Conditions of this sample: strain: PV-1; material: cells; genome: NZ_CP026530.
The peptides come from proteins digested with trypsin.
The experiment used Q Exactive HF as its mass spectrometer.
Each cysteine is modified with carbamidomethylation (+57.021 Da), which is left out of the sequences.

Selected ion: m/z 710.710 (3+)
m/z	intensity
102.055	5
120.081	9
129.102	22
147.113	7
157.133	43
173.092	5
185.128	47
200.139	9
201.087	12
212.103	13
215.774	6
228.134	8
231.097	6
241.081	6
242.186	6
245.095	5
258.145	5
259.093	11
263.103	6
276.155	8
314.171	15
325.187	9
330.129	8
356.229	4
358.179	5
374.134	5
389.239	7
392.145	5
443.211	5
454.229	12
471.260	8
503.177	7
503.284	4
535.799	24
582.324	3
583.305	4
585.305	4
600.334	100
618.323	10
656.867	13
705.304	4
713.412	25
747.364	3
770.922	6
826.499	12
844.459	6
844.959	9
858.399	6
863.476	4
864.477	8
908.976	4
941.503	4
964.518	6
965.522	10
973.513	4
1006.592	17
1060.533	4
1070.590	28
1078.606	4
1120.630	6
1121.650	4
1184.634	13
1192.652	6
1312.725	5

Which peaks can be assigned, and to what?
y5 at 600.33 | b2 at 185.13 | a2 at 157.13 | y9 at 1070.59 | y6 at 713.41 | y9++ at 535.80 | y1-H2O at 129.10 | y9-CH4SO at 1006.59 | b3 at 314.17 | y10 at 1184.63 | y11++ at 656.87 | internal NP at 212.10 | internal AE at 201.09 | internal PNIE at 454.23 | y7 at 826.50 | internal EE at 259.09 | internal NI-CO at 200.14 | internal IPN at 325.19 | F immonium at 120.08 | y14++ iso1 at 844.96 | internal AEE at 330.13 | internal NI at 228.13 | internal PM[Oxidation]LI at 471.26 | y2 at 276.16 | y3 at 389.24 | y1 at 147.11 | y10-CH4SO at 1120.63 | internal FD at 263.10 | internal EE-CO at 231.10 | y13++ at 770.92 | internal IK at 242.19 | y14++ at 844.46 | internal EE-H2O at 241.08 | internal PM[Oxidation]L at 358.18 | y2-H2O at 258.15 | internal EFD at 392.15 | internal AE-CO at 173.09 | b4 at 443.21 | internal EFD-H2O at 374.13 | y11 at 1312.73 | internal PM[Oxidation] at 245.10 | E immonium at 102.06 | internal IKN at 356.23 | y15++ at 908.98 | y5-NH3 at 583.31 | b6 at 705.30 | b9 at 1060.53 | y4 at 503.28 | y5-H2O at 582.32

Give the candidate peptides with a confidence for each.
1. LAEEFDIKNPM[Oxidation]LIPNIEK [0.99]

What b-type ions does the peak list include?
b2, b3, b4, b6 and b9.

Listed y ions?
y1, y2, y3, y4, y5, y6, y7, y9, y10, y11, y13, y14 and y15.

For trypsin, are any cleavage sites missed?
1 skipped, after K8.

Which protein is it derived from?
Large ribosomal subunit protein uL5 (rplE, B9L6M1, Nautilia profundicola), residues 16 to 33.